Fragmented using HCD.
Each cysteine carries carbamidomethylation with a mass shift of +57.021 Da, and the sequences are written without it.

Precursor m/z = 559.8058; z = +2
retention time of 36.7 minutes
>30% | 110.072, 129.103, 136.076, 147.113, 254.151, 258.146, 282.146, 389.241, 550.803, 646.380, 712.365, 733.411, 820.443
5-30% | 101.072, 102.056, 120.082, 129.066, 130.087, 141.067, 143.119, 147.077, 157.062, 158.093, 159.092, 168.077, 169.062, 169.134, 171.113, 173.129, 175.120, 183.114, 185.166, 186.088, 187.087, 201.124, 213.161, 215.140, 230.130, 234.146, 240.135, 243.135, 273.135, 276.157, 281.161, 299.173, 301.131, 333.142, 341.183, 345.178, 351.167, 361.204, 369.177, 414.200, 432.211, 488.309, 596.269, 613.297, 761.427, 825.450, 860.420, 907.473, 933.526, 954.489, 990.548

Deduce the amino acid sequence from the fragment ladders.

At charge 2+, a precursor m/z of 559.8058 gives a neutral mass of 1117.597 Da.

Stepping through the y ions from the C-terminus, beginning from water plus a proton (19.018):
y1 147.113: +128.095 = K
y2 276.157: +129.044 = E
y3 389.241: +113.084 = L/I
y4 488.309: +99.068 = V
y6 646.380: +158.071 = a gap that fits A + S, or G + T (order open)
y7 733.411: +87.031 = S
y8 820.443: +87.032 = S
y9 933.526: +113.083 = L/I
y10 990.548: +57.022 = G
Remainder from the last y ion to MH+: 128.06 = Q

b ladder from the N-terminus, baseline proton = 1.007:
b2 186.088: +185.081 = a gap that fits A + N, or G + Q (order open)
b3 299.173: +113.085 = L/I

Together the steps give QGLSS{158.071}VLEK, with each open stretch written as its mass. L is written for L/I.

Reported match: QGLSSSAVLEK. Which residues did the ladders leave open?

158.071 = SA (calculated 158.069)
Total: 1117.598 Da calculated, 1117.597 Da from the precursor.

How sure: confident
Explained peaks: p-H2O²⁺ at 550.803 | y8 at 820.443 | y1-H2O at 129.103 | y1 at 147.113 | y7 at 733.411 | y2-H2O at 258.146 | y3 at 389.241 | y6 at 646.380 | b3-NH3 at 282.146 | b8-H2O at 712.365 | y2 at 276.157 | b2 at 186.088 | y1-NH3 at 130.087 | b3 at 299.173 | b7-H2O at 613.297 | b2-H2O at 168.077 | b4-NH3 at 369.177 | b9-H2O at 825.450 | y9 at 933.526 | b2-NH3 at 169.062 | y4 at 488.309 | internal LS-CO at 173.129 | y10 at 990.548 | a2 at 158.093 | b10-H2O at 954.489 | a1 at 101.072 | immonium E at 102.056 | internal VL-CO at 185.166 | internal LS at 201.124 | b3-H2O at 281.161 | internal GLSS at 345.178 | internal GL-CO at 143.119 | internal VL at 213.161 | internal LS-H2O at 183.114 | internal LE at 243.135 | internal SSSA at 333.142 | internal GL at 171.113 | internal LE-CO at 215.140